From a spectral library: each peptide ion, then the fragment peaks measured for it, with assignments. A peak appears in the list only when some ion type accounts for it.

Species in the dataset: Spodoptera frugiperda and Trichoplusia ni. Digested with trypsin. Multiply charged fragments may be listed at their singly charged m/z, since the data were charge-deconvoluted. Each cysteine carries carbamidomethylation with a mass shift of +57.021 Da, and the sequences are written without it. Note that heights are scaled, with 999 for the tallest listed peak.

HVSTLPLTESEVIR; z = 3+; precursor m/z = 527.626
175.119 / 152 y1
209.140 / 142 a2
237.136 / 155 b2
288.205 / 41 y2
318.180 / 61 b6++
387.272 / 50 y3
407.206 / 89 b4-H2O
510.301 / 148 a5
520.291 / 253 b5-H2O
522.292 / 129 y9++
538.299 / 999 b5
603.346 / 599 y5
714.376 / 50 y6-H2O
732.387 / 516 y6
748.431 / 49 b7
815.430 / 40 y7-H2O
833.435 / 923 y7
946.514 / 118 y8
1025.566 / 287 y9-H2O
Conf.: 0.99

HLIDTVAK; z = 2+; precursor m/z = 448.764
129.103 / 467 y1-H2O
130.086 / 332 y1-NH3
147.113 / 580 y1
200.139 / 85 y2-H2O
201.123 / 187 y2-NH3
218.150 / 607 y2
223.156 / 928 a2
251.150 / 999 b2
317.219 / 95 y3
346.224 / 146 b3-H2O
364.236 / 161 b3
418.268 / 232 y4
429.234 / 53 int(IDTV)
443.248 / 48 int(LIDT)
479.263 / 269 b4
533.295 / 93 y5
562.297 / 282 b5-H2O
580.311 / 448 b5
646.378 / 712 y6
661.368 / 178 b6-H2O
679.379 / 209 b6
750.417 / 93 b7
759.459 / 476 y7
Conf.: 0.99

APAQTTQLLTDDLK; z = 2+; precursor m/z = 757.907
129.102 / 133 y1-H2O
130.086 / 89 y1-NH3
141.102 / 363 a2
147.113 / 215 y1
169.097 / 429 b2
200.104 / 46 int(AQ)
212.102 / 33 int(QT-H2O)
222.124 / 112 b3-H2O
230.114 / 99 int(QT)
240.135 / 198 b3
260.197 / 269 y2
297.157 / 298 int(PAQ)
331.161 / 92 int(QTT)
332.109 / 50 int(TDD)
368.192 / 136 b4
375.224 / 128 y3
398.206 / 49 int(PAQT)
445.194 / 50 int(LTDD)
469.242 / 52 b5
490.253 / 123 y4
570.296 / 37 b6
591.299 / 423 y5
629.342 / 37 y11-H2O++
629.834 / 41 y11-NH3++
698.349 / 52 b7
704.382 / 448 y6
811.431 / 52 b8
817.471 / 354 y7
928.507 / 127 y8-NH3
945.519 / 266 y8
1046.575 / 672 y9
1147.623 / 999 y10
1255.609 / 57 b12
1258.659 / 267 y11-NH3
1275.666 / 330 y11
1329.694 / 39 y12-NH3
1346.715 / 683 y12
1425.763 / 76 y13-H2O
1443.775 / 345 y13
Conf.: 0.99

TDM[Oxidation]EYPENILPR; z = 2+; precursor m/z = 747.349
136.076 / 21 immonium Y
175.119 / 65 y1
228.133 / 19 int(NI)
259.074 / 21 int(M[Oxidation]E-H2O)
261.123 / 16 int(YP)
272.172 / 102 y2
277.086 / 61 int(M[Oxidation]E)
341.146 / 25 int(PEN)
364.115 / 56 b3
385.255 / 57 y3
440.148 / 54 int(M[Oxidation]EY)
493.163 / 67 b4
838.479 / 999 y7
1001.540 / 286 y8
1130.587 / 152 y9
Conf.: 0.99